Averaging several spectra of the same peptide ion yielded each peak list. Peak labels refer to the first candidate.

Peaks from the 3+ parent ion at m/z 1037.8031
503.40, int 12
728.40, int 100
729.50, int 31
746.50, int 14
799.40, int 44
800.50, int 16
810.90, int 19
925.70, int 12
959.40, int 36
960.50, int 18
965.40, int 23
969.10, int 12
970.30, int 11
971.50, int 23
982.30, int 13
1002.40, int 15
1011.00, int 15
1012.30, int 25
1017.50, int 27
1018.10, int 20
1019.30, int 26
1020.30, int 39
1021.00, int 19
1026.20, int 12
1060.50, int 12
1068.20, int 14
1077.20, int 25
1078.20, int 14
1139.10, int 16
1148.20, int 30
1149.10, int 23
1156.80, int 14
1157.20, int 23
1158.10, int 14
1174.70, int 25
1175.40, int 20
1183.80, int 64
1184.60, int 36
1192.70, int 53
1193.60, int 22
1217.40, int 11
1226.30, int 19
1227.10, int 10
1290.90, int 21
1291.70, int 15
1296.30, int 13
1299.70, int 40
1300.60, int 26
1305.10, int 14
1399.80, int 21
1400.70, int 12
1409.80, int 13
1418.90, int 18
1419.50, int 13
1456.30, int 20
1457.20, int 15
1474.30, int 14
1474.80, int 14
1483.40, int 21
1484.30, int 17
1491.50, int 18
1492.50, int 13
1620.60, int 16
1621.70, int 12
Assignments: y5 = 503.40 | y7 +PQ = 728.40 | y8 +A = 799.40 | y9 +C[+57.0215] = 959.40 | y10 +T = 1060.50 | y11 +N = 1174.70 | y18++ = 982.30 | y22++ = 1226.30 | y23++ +F = 1299.70 | y25++ +SL = 1399.80 | y26++ +L = 1456.30 | b9 = 1020.30 | b19++ = 1077.20 | b20++ +C[+57.0215] = 1157.20 | b21++ +A = 1192.70 | b23++ +PQ = 1305.10 | b26++ +GGL = 1418.90 | b27++ +E = 1483.40 | b9-H2O = 1002.40 | b18-H2O++ = 1017.50 | b26-H2O++ = 1409.80 | b27-H2O++ = 1474.30 | y14++ or b13++ = 746.50 | y15++ or b14++ = 810.90 | y14 or b13 = 1491.50 | y15 or b14 = 1620.60 | y7 iso1 = 729.50 | y8 iso1 = 800.50 | y9 iso1 = 960.50
Putative peptide: TVLSLFDEDEDKVEDDSNTC[+57.0215]APQGGLEK
ID confidence: confident
Other possibilities: none close
Theoretical neutral mass: 3110.3874 Da | Explained intensity: 53% | Cleavages seen: 14 of 27

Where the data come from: Sample organism: Rattus norvegicus. The fragments were produced by CID. Fragment tolerance: 0.5 m/z.